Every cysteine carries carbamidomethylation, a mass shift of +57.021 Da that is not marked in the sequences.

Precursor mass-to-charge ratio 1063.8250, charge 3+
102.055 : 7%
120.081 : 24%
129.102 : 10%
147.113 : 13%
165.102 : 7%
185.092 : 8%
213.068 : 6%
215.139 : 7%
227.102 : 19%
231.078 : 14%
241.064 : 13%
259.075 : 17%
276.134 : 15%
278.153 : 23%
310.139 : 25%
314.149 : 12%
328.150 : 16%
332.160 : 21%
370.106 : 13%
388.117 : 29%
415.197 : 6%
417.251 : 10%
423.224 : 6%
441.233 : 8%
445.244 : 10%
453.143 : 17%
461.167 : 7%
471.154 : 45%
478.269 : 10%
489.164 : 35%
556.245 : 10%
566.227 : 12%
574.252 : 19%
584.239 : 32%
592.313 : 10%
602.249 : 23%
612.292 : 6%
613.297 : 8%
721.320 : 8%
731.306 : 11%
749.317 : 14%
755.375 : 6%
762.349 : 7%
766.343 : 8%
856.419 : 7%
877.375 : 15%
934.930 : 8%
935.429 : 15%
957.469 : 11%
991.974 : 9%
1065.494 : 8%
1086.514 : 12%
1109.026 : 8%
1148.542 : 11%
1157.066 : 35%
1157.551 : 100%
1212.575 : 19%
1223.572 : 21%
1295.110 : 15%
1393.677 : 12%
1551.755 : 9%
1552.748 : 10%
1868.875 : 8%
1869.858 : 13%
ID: not identified

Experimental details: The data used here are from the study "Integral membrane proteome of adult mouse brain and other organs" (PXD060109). Organism(s): Mus musculus. Sample conditions: genotype: wild type; material: bladder; extract: integral membrane fraction (carbonate-extracted); time: adult. The protease used was trypsin.